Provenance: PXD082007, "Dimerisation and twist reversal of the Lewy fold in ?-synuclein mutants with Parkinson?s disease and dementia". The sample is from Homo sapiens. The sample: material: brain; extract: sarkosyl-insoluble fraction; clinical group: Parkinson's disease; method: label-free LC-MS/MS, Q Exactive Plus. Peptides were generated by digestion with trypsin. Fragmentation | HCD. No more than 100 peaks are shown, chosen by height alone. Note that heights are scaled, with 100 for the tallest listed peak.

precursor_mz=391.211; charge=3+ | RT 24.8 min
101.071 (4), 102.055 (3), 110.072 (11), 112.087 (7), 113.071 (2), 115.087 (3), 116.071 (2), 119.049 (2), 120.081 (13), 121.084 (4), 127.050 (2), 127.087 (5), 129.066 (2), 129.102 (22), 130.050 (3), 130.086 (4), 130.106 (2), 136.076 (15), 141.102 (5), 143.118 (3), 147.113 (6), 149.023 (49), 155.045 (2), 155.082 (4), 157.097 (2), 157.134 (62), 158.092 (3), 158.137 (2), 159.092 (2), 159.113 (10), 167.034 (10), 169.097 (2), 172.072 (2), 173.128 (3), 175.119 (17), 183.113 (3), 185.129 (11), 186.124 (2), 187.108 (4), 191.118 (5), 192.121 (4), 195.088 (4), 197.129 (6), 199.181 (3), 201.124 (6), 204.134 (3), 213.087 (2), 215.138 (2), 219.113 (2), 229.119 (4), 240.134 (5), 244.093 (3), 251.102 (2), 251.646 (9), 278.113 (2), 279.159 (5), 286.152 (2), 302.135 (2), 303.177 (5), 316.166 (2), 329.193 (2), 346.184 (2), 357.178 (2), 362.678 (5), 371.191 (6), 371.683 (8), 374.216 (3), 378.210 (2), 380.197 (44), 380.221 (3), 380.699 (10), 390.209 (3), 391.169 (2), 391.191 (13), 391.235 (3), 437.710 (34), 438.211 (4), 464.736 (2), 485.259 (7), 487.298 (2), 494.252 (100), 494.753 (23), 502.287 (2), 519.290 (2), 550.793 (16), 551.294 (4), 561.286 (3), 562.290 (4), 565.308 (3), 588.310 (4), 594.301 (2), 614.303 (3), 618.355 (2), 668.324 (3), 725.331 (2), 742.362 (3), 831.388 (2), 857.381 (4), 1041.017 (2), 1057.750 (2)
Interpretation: ALLDQEGNRR (very high)
Formula: C47H82N18O17; Calculated mass: 1170.6105 Da; Explained intensity: 55%; Protein: RAS guanyl-releasing protein 2 (RASGRP2, Q7LDG7); Position in protein: 105-114; Species: Homo sapiens; Measured neutral mass: 1170.611 Da
Explained peaks: [(175.12, "y_1+"), (502.29, "y_4+"), (251.65, "y_4++"), (316.17, "y_5++"), (380.20, "y_6++"), (437.71, "y_7++"), (494.25, "y_8++"), (550.79, "y_9++"), (185.13, "b_2+"), (158.09, "y_1-NH3+"), (485.26, "y_4-NH3+"), (614.30, "y_5-NH3+"), (742.36, "y_6-NH3+"), (371.19, "y_6-H2O++"), (371.68, "y_6-NH3++"), (857.38, "y_7-NH3+"), (157.13, "a_2+"), (172.07, "int GN"), (201.12, "int LD-CO"), (229.12, "int LD"), (244.09, "int DQ"), (357.18, "int LDQ"), (101.07, "Imm-Q"), (102.06, "Imm-E"), (112.09, "Imm-R-NH3"), (158.14, "a_2+ isotope"), (380.70, "y_6++ isotope"), (438.21, "y_7++ isotope"), (494.75, "y_8++ isotope"), (551.29, "y_9++ isotope")]